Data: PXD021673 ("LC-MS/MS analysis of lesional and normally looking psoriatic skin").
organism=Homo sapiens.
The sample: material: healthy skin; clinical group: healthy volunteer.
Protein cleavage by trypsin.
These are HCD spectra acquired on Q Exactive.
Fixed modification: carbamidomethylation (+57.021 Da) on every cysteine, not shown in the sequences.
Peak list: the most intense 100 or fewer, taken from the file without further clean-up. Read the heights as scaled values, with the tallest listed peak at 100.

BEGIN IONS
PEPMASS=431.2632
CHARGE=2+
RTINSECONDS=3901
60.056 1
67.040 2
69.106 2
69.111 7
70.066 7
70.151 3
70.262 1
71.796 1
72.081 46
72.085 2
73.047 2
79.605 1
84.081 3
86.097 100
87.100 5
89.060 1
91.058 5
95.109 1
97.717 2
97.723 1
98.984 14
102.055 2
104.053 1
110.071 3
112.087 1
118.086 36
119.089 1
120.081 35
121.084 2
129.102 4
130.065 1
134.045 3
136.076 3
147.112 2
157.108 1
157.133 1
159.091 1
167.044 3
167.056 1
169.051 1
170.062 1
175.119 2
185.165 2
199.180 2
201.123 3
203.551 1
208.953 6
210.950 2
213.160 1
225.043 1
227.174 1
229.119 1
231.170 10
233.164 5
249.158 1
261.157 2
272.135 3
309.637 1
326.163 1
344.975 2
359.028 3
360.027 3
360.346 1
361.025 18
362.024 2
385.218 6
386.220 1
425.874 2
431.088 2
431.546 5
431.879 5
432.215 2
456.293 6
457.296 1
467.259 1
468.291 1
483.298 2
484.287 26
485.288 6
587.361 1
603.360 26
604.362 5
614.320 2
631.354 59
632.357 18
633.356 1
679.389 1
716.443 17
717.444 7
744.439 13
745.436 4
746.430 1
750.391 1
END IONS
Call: RDIVFLV 90%
PTMs: none | Calculated mass: 860.5120 Da | Explained intensity: 74% | Bonds covered: 5 of 6 | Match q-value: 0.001 | From protein: Collagen alpha-3(VI) chain (COL6A3, P12111) | Cleavage: one end was not made by the enzyme
Annotation: 72.081: imm. V | 86.097: imm. L/I | 87.100: imm. L/I M+1 | 112.087: imm. R-NH3 | 118.086: y(1) | 119.089: y(1) M+1 | 120.081: imm. F | 121.084: imm. F M+1 | 201.123: int(DI-CO) | 213.160: y(2)-H2O | 229.119: int(DI) | 231.170: y(2) | 233.164: int(FL-CO) | 261.157: int(FL) | 272.135: b(2) | 385.218: b(3) | 386.220: b(3) M+1 | 456.293: a(4) | 457.296: a(4) M+1 | 467.259: b(4)-NH3 | 484.287: b(4) | 485.288: b(4) M+1 | 603.360: a(5) | 604.362: a(5) M+1 | 631.354: b(5) | 632.357: b(5) M+1 | 633.356: b(5) M+2 | 716.443: a(6) | 717.444: a(6) M+1 | 744.439: b(6) | 745.436: b(6) M+1